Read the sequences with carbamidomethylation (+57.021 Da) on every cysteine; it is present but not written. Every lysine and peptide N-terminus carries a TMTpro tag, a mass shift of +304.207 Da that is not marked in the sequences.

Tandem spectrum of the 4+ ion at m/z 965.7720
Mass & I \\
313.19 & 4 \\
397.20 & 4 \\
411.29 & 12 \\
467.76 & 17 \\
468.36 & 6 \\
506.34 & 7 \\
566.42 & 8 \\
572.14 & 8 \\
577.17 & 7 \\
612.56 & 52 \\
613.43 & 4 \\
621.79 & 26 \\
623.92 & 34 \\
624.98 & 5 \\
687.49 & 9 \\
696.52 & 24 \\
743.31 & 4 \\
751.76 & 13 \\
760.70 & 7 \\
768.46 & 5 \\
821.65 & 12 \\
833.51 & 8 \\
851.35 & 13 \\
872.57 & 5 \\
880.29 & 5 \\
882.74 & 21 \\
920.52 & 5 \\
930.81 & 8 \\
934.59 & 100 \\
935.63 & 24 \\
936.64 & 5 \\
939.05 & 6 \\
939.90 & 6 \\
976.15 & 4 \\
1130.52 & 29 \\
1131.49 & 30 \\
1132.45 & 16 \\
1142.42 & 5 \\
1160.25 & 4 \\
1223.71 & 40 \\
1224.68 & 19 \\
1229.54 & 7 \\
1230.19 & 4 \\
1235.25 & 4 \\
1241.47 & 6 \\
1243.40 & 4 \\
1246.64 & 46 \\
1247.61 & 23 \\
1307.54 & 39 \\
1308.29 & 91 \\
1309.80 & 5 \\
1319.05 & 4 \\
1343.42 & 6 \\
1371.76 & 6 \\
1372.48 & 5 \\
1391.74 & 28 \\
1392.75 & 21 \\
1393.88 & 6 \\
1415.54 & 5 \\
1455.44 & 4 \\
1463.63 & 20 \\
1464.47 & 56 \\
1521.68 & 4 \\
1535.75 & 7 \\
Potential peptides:
#1 ASNPFLPSGAPPTGPSVTNPFQPAPPATLTLNQLR - 90%
Molecular formula: C169[13C]7H276N44[15N]2O51; Precursor mass error: -0.1 ppm; Cleavages seen: 12 of 34; From protein: Epsin-1 (Epn1, Q80VP1); Organism: Mus musculus; Order not fixed by the main ion series: A1-N3, P4-F5, P11-T13, P15-N19, P20-Q22, P23-A24, P25-R35
Peak labels:
934.59 → b6
612.56 → y11(2+)
1246.64 → b10
1223.71 → y11
1307.54 → y25(2+)
623.92 → b10(2+)
1131.49 → y21(2+)
1391.74 → y13
935.63 → b6 iso1
696.52 → y13(2+)
1247.61 → b10 iso1
1392.75 → y13 iso1
882.74 → y16(2+)
1463.63 → y29(2+)
1224.68 → y11 iso1
467.76 → b6(2+)
821.65 → b5
411.29 → b5(2+)
930.81 → y17-H2O(2+)
577.17 → b3
1343.42 → y26(2+)
1371.76 → y27(2+)
1415.54 → y28(2+)
1235.25 → b22(2+)
1160.25 → y22(2+)

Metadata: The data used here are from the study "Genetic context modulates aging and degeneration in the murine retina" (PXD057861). Organism: Mus musculus. Conditions of this sample: material: retina; mixed conditions: nine mouse strains at 4, 12 and 18 months, both sexes, plus pooled carrier channel. Digestion was done with trypsin. How were the spectra acquired? On Orbitrap Eclipse, using CID. MS2 resolution: low (0.5 m/z tolerance).